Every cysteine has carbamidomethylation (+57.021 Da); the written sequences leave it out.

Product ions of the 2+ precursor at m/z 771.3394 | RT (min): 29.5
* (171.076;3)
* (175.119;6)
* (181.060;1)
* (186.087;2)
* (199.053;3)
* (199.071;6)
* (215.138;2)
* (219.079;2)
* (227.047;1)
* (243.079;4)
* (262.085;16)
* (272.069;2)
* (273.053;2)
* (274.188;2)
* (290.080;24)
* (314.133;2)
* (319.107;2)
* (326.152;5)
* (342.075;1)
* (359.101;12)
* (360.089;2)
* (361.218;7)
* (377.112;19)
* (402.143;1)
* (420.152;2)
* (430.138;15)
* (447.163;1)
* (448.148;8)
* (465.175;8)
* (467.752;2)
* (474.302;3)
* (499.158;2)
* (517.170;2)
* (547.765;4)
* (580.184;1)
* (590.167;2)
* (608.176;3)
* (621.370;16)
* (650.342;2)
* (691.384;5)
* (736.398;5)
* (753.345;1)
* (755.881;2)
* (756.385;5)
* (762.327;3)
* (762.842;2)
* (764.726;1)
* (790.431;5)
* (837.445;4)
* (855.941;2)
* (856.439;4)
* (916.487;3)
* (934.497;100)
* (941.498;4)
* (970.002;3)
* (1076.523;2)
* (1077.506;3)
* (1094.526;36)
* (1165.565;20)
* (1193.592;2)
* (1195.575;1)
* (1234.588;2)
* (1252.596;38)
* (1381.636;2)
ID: CESACPTDFLSVR [99%]
Elemental formula: C63H100N18O23S2
Calculated monoisotopic mass: 1540.6650 Da
Mass error: -0.5 ppm
Share of listed intensity explained: 81%
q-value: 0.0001
From protein: Photosystem I iron-sulfur center (psaC, Q3C1Q3)
Residues: 54-66
Residues the ladder does not order: none
Peaks accounted for: 175.119 = y1; 262.085 = a2; 272.069 = b2-H2O; 274.188 = y2; 290.080 = b2; 314.133 = internal PTD; 319.107 = internal SAC; 359.101 = b3-H2O; 361.218 = y3; 377.112 = b3; 420.152 = a4; 430.138 = b4-H2O; 448.148 = b4; 467.752 = y8^2; 474.302 = y4; 547.765 = y9^2; 580.184 = a5; 590.167 = b5-H2O; 608.176 = b5; 621.370 = y5; 736.398 = y6; 762.327 = precursor-H2O^2; 837.445 = y7; 916.487 = y8-H2O; 934.497 = y8; 1076.523 = y9-H2O; 1077.506 = y9-NH3; 1094.526 = y9; 1165.565 = y10; 1234.588 = y11-H2O; 1252.596 = y11; 1381.636 = y12

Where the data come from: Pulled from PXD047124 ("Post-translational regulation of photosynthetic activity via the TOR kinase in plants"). Taxon: Nicotiana benthamiana. Sample details: material: leaf; treatment: biotin labelling; extract: streptavidin enrichment of biotinylated proteins. The digesting enzyme was trypsin. The instrument was Q Exactive, and the fragmentation method was HCD.